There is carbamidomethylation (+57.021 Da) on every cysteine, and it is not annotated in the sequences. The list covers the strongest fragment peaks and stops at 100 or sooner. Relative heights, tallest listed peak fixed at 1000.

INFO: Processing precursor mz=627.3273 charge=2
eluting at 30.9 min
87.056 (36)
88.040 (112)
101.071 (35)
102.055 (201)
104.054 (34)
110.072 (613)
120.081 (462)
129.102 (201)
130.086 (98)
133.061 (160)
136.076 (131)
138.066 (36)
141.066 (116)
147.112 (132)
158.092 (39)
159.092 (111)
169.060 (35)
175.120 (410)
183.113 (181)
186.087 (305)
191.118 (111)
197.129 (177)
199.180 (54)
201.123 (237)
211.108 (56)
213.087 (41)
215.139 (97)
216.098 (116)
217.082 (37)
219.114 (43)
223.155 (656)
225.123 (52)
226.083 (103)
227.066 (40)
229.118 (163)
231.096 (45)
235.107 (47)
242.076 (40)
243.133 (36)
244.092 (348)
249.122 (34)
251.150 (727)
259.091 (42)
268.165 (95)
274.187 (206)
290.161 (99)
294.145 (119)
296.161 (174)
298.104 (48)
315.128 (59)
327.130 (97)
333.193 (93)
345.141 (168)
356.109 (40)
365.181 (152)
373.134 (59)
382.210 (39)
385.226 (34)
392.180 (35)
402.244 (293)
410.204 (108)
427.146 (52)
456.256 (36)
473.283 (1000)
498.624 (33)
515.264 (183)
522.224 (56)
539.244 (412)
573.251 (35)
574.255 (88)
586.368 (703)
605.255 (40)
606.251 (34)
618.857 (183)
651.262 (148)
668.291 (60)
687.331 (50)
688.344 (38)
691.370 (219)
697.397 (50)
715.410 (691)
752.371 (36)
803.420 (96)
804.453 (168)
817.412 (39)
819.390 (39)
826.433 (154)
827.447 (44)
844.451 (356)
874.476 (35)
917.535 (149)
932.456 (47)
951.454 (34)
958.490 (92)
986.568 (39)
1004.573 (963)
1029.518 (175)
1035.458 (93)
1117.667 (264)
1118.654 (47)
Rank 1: (pyro)-QLANEEIAQVR
Posterior probability: 0.99
Elemental formula: C53H88N16O19
Bonds covered: 9 of 10
From protein: Transforming acidic coiled-coil-containing protein 3 (TACC3, Q9Y6A5)
Protein positions: 776-786
Residues whose order the peaks leave open: Q1-L2
What each peak is: [(175.12, "y1"), (274.19, "y2"), (402.24, "y3"), (473.28, "y4"), (586.37, "y5"), (715.41, "y6"), (844.45, "y7"), (958.49, "y8"), (1029.52, "y9"), (515.26, "y9^2"), (225.12, "b2"), (296.16, "b3"), (410.20, "b4"), (539.24, "b5"), (668.29, "b6"), (158.09, "y1-NH3"), (385.23, "y3-NH3"), (456.26, "y4-NH3"), (697.40, "y6-H2O"), (826.43, "y7-H2O"), (522.22, "b5-NH3"), (651.26, "b6-NH3"), (197.13, "a2"), (268.17, "a3"), (382.21, "a4"), (315.13, "int. ANE"), (373.13, "int. NEE"), (87.06, "imm N"), (101.07, "imm Q"), (102.06, "imm E")]

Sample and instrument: The biological material was derived from Homo sapiens. Sample details: run type: fraction series; strain: Hep3B; material: cells; health: hepatocellular carcinoma; method: Q Exactive, data-dependent LC-MS/MS; fraction: fraction 20. Fragmentation used: HCD.